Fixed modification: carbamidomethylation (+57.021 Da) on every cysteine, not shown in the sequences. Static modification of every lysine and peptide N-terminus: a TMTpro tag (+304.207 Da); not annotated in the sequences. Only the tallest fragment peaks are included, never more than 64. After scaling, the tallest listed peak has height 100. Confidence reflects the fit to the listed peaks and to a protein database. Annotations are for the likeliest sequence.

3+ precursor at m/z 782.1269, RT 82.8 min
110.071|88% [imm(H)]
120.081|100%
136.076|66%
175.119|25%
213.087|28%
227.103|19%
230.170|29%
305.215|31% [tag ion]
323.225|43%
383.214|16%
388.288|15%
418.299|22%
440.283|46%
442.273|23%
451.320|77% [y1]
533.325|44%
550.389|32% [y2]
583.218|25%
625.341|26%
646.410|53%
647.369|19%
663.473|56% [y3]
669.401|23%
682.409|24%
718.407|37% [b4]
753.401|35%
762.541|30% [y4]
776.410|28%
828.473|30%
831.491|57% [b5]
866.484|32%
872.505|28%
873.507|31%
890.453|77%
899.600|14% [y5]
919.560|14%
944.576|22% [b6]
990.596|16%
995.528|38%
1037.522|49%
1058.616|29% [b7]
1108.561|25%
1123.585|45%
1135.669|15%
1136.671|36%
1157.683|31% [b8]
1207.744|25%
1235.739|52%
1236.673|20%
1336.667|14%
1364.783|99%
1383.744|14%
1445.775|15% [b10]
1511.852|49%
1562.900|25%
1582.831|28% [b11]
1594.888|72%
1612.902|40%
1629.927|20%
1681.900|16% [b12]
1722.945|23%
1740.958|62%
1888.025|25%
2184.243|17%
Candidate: GLNELLNVCQHVLVK (prob. 98%)
Chemical formula: C92[13C]14H180N24[15N]4O28S | Monoisotopic mass: 2343.3594 Da | Mass error: -0.2 ppm | Intensity explained: 25% | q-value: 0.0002 | Protein: DNA-directed RNA polymerases I and III subunit RPAC2 (Polr1d, A0A8I6AK96) | Protein's organism: Rattus norvegicus | Neutral mass: 2343.359 Da | Order not fixed by the main ion series: G1-E4, C9-Q10

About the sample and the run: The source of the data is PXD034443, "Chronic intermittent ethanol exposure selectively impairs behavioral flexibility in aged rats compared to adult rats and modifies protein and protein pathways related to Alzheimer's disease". The sample was sourced from Rattus norvegicus. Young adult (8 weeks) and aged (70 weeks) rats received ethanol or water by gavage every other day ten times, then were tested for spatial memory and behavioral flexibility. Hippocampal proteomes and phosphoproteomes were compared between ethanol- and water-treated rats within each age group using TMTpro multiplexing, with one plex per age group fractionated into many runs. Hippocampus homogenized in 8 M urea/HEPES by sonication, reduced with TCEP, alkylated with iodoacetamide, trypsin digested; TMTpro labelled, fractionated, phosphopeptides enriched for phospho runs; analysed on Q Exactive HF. Experimental condition: material: hippocampus; time: young adult (8 weeks old at start); tmt mix: ethanol gavage and water gavage rats; fraction: 17. Proteins were proteolysed with trypsin. Mass spectrometer used: Q Exactive HF.